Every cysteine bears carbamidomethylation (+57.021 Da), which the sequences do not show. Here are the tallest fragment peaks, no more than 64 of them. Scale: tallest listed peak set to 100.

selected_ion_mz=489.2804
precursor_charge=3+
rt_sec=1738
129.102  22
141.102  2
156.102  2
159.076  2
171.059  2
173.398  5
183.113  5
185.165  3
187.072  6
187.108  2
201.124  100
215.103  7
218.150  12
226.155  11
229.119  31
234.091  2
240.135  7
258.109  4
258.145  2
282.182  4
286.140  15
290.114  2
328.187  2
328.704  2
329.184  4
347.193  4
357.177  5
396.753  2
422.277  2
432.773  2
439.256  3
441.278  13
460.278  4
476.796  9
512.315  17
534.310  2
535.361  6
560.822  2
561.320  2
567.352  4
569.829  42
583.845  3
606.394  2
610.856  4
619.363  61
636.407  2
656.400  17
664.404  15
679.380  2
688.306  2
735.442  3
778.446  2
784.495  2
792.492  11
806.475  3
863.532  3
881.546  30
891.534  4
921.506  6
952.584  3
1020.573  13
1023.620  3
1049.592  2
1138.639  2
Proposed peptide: DLVDAAPKPVLEKA
Match probability: 0.99
Elemental formula: C66H112N16O21; Theoretical neutral mass: 1464.8188 Da; Cleavages seen: 10 of 13; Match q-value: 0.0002; Source protein: Large ribosomal subunit protein bL12 (rplL, A0A0D8FXJ3); Protein's organism: Ferrimicrobium acidiphilum; Measured neutral mass: 1464.819 Da; Termini: one end was not made by the enzyme
Labelled peaks:
159.076  DA-CO internal
187.072  DA internal
187.108  VD-CO internal
201.124  a2+
215.103  VD internal
218.150  y2+
226.155  PK internal
229.119  b2+
240.135  AAP internal
258.109  DAA internal
258.145  EK internal
286.140  VDA internal
328.187  b3+
328.704  y6++
329.184  y3-H2O+
347.193  y3+
357.177  VDAA internal
422.277  PKPV internal
439.256  PVLE internal
441.278  y8++
460.278  y4+
476.796  y9++
512.315  y10++
535.361  PKPVL internal
560.822  y11-H2O++
561.320  y11-NH3++
567.352  PVLEK internal
569.829  y11++
619.363  y12++
656.400  y6+
664.404  PKPVLE internal
784.495  y7+
863.532  y8-H2O+
881.546  y8+
952.584  y9+
1023.620  y10+
1138.639  y11+

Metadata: Organism(s): Ferrimicrobium acidiphilum DSM 19497. Conditions of this sample: run type: fraction series; strain: DSM 19497; material: cells; fraction: basic reverse phase fraction 06. The digest was prepared with trypsin. Fragmentation by HCD; spectra measured on Orbitrap Fusion.